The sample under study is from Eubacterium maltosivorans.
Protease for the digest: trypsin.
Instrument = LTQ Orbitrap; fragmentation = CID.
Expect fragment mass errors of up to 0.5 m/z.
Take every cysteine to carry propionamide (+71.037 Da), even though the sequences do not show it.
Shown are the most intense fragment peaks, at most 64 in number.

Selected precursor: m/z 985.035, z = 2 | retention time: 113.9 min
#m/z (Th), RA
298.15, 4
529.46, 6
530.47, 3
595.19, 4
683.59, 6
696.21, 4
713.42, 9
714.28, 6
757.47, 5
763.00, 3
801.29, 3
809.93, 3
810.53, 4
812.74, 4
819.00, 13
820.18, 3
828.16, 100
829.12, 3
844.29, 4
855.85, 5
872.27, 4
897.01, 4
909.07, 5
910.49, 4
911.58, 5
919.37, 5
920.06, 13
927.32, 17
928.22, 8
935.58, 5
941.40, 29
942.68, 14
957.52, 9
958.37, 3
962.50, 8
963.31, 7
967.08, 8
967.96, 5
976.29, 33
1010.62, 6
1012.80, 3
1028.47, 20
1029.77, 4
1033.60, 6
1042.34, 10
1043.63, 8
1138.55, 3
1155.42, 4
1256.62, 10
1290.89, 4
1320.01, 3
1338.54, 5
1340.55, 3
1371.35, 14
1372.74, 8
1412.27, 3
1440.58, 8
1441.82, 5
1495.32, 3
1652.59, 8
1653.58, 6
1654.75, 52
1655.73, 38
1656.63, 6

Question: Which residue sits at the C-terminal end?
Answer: Leucine or isoleucine (L/I).

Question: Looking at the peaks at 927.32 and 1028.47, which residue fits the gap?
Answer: Peak-to-peak difference 101.15; matches threonine (T), residue mass 101.05.

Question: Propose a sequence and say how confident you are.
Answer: WKPGEDTLTPSLDLVGKL
ID confidence: high

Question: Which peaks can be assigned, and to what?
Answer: 298.15 (b2-17) | 529.46 (y5) | 696.21 (b6-17) | 713.42 (b6) | 757.47 (y7) | 819.00 (y16-18^2) | 828.16 (y16^2) | 844.29 (y8) | 927.32 (b8) | 928.22 (b8 iso1) | 941.40 (y9) | 976.29 (precursor-18^2) | 1028.47 (b9) | 1042.34 (y10) | 1138.55 (y11-17) | 1256.62 (y12) | 1371.35 (y13) | 1440.58 (b13) | 1652.59 (b15) | 1653.58 (b15 iso1) | 1654.75 (y16) | 1655.73 (y16 iso1)

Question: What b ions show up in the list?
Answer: b6, b8, b9, b13 and b15.

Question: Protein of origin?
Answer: Alkyl hydroperoxide reductase C (ahpC, A0A4P9CA12), residues 171 to 188.